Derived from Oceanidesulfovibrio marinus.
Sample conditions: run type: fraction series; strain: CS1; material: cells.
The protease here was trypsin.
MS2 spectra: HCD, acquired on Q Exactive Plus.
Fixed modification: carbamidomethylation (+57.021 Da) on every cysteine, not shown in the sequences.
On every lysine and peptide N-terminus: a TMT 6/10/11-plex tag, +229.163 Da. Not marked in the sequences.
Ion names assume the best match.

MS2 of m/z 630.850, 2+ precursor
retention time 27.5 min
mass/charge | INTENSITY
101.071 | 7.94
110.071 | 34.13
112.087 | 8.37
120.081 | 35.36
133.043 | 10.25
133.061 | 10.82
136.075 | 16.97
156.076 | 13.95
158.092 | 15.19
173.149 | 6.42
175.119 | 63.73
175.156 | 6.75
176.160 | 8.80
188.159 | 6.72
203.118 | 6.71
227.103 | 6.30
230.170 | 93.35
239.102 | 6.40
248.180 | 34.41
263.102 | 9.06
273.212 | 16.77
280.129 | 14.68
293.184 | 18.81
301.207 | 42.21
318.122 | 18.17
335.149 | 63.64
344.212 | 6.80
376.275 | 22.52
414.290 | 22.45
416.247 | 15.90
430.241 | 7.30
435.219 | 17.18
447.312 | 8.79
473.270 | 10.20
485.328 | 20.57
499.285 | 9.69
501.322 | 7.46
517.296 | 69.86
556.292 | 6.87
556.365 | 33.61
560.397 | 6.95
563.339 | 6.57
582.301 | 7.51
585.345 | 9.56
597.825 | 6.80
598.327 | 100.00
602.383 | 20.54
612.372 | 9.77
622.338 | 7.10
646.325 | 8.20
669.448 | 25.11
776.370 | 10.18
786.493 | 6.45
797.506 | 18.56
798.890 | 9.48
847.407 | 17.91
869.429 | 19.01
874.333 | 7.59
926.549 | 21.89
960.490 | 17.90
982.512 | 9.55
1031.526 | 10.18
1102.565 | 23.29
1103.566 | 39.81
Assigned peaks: [(101.071, "imm. Q"), (112.087, "imm. R-NH3"), (133.043, "imm. C(cam)"), (158.092, "y1-NH3"), (175.119, "y1"), (230.170, "cleaved tag"), (273.212, "a1"), (301.207, "b1"), (318.122, "y2-NH3"), (335.149, "y2"), (414.290, "b2"), (485.328, "b3"), (556.365, "b4"), (622.338, "parent-NH3++"), (669.448, "b5"), (776.370, "y6"), (797.506, "b6"), (847.407, "y7"), (926.549, "b7"), (960.490, "y8")]
Potential peptides:
* ALAALQECR | high, 99%
PTMs: only the fixed ones
Elemental formula: C50[13C]4H94N15[15N]O16S
Theoretical neutral mass: 1259.6859 Da
Cleavages seen: 8 of 8
Protein match: Radical SAM protein (E8L03_14485, A0ABX6NK95)
Location: 26-34
Observed mass: 1259.685 Da